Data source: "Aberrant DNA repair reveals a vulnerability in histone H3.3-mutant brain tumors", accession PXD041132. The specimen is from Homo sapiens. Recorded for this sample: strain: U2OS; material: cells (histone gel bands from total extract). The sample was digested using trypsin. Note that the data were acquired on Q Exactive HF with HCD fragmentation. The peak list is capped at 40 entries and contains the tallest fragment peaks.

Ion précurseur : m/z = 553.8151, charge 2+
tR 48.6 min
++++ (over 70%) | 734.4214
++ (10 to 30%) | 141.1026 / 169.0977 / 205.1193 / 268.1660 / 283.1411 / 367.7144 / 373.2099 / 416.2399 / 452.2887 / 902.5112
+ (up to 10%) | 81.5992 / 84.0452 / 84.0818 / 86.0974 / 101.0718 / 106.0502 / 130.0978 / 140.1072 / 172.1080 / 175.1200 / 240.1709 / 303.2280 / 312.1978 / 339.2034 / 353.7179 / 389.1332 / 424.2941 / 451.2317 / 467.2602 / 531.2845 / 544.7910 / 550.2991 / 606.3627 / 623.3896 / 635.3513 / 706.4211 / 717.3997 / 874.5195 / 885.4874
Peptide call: [Propionyl]-KPGLPGQPAVS
Confidence: likely, 65%
Alternative assignments: K[Propionyl]PGLPGQPAVS (long shot, 15%)
Neutral mass: 1105.616 Da
Ion assignments for the first candidate:
y1 +S	106.0502
y2 +V	205.1193
y4 +PA	373.2099
b3 +[Propionyl]-KPG	339.2034
b4 +L	452.2887
b6 +PG	606.3627
b7 +Q	734.4214
b7 2+	367.7144
b8 2+ +P	416.2399
b9 +A	902.5112
b7-NH3	717.3997
b9-NH3	885.4874
a4	424.2941
a9	874.5195
int. PA-CO	141.1026
int. PA	169.0977
int. PGL	268.1660
int. PGQ	283.1411
int. PGQPA	451.2317
int. PGLPGQ	550.2991
Imm-Q-NH3	84.0452
Imm-K-NH3	84.0818
Imm-L/I	86.0974
Imm-Q	101.0718